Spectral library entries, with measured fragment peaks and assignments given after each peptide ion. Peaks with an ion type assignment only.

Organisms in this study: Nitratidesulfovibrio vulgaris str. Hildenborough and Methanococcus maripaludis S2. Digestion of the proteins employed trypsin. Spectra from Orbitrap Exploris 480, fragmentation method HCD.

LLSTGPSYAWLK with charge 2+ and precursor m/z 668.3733
129.103;20 y1-18
130.087;7 y1-17
136.076;14 Y immonium
147.113;14 y1
159.093;5 W immonium
161.092;4 internal-ST-28
171.077;5 internal-ST-18
189.088;5 internal-ST
199.181;93 a2
201.125;7 internal-LS
227.176;40 b2
235.109;38 internal-YA
260.198;11 y2
296.200;5 b3-18
314.210;7 b3
432.737;14 y7(2+)
446.279;15 y3
461.248;6 y8(2+)
502.766;4 y9-18(2+)
517.317;13 y4
546.286;5 y10-18(2+)
605.271;4 internal-PSYAW
680.381;8 y5
767.407;10 y6
864.466;39 y7
921.488;52 y8
1022.534;28 y9
1091.563;6 y10-18
1109.568;100 y10
1222.653;8 y11
Confidence in the match: confident, 99%